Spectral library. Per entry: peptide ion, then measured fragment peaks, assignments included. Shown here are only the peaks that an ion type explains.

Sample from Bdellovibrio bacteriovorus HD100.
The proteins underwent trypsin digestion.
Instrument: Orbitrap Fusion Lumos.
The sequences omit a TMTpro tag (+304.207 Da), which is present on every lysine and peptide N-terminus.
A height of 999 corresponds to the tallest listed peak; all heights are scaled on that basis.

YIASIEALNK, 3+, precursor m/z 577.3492
201.087 40 internal EA
201.123 68 internal SI
243.133 39 internal IE
305.214 165 cleaved tag
451.319 999 y1
468.277 288 b1
548.332 131 y2-NH3
563.350 129 b2-H2O
565.361 729 y2
581.360 264 b2
652.398 426 b3
661.421 42 y3-NH3
678.447 209 y3
721.419 604 b4-H2O
739.429 779 b4
749.488 114 y4
824.520 49 a5
834.505 92 b5-H2O
852.516 178 b5
878.523 45 y5
981.555 175 b6
1052.594 98 b7
Conf.: 99%

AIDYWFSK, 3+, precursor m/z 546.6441
120.081 311 Imm-F
136.075 139 Imm-Y
159.091 653 Imm-W
207.113 24 internal FS-CO
235.108 20 internal FS
269.680 11 y2++
305.214 37 cleaved tag
334.209 14 y3-H2O++
348.256 38 a1
350.149 14 internal YW
376.251 180 b1
451.319 286 y1
461.340 15 a2
489.335 107 b2
520.341 22 y2-H2O
538.351 754 y2
604.362 999 b3
667.410 43 y3-H2O
685.419 332 y3
739.429 173 a4
767.425 689 b4
871.501 14 y4
925.507 84 a5
953.504 74 b5
Conf.: 99%

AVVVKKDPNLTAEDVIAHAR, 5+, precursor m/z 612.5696
175.118 74 y1
209.103 32 internal AH
212.103 51 internal PN
246.155 56 y2
284.172 42 y5++
305.214 78 cleaved tag
325.187 44 internal PNL
366.187 48 y3-NH3
376.251 72 b1
383.213 191 y3
454.251 450 y4
475.320 173 b2
513.358 169 b6+++
551.700 999 b7+++
567.334 398 y5
574.387 170 b3
622.065 795 b9+++
659.760 165 b10+++
666.403 154 y6
693.441 126 b11+++
717.121 86 b12+++
781.428 198 y7
798.477 494 b14+++
827.045 97 b7++
831.502 99 b15+++
910.471 182 y8
981.508 183 y9
1082.552 102 y10
Conf.: 99%

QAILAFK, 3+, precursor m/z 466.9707
120.081 182 Imm-F
299.698 58 y2++
305.214 92 cleaved tag
433.272 408 b1
451.320 785 y1
476.316 66 a2
504.310 999 b2
589.400 65 a3
598.388 357 y2
617.394 625 b3
669.427 207 y3
730.479 145 b4
782.510 50 y4
801.514 59 b5
Conf.: 99%